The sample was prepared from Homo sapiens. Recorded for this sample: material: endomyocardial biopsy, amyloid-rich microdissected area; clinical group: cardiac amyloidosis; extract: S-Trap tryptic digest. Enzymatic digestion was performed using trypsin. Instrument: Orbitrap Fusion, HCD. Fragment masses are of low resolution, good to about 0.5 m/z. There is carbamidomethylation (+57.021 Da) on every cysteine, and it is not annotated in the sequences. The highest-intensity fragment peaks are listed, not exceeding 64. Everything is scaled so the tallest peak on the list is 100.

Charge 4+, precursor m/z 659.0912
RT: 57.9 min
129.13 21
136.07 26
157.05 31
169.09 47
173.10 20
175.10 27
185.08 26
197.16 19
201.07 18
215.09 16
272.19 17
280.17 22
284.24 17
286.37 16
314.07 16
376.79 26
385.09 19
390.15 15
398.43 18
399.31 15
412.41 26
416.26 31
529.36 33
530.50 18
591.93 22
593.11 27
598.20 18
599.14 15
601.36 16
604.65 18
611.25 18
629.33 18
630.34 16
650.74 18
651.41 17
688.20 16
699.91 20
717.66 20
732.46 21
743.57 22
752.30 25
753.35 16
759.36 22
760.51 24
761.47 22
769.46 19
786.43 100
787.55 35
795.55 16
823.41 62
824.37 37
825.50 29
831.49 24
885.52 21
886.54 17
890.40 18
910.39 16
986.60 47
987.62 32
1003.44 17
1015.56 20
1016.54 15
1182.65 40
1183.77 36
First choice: AHNM[Oxidation]AGPGAPVTTTEPVTVQEILQR, uncertain; AHNMAGP[Oxidation]GAPVTTTEPVTVQEILQR, outside chance
Positional isomers that this scan does not fully resolve.
Protein match: Myosin-binding protein C, cardiac-type (MYBPC3, Q14896)
Residues: 946-970
Peak annotations (top candidate): 157.05 = y(1)-H2O | 175.10 = y(1) | 376.79 = b(8)++ | 412.41 = b(9)++ | 416.26 = y(3) | 529.36 = y(4) | 591.93 = y(10)++ | 598.20 = b(6) | 611.25 = b(13)++ | 752.30 = b(8) | 769.46 = y(6)-NH3 | 786.43 = y(6) | 787.55 = y(6) isotope | 823.41 = b(9) | 885.52 = y(7) | 986.60 = y(8) | 987.62 = y(8) isotope | 1182.65 = y(10) | 1183.77 = y(10) isotope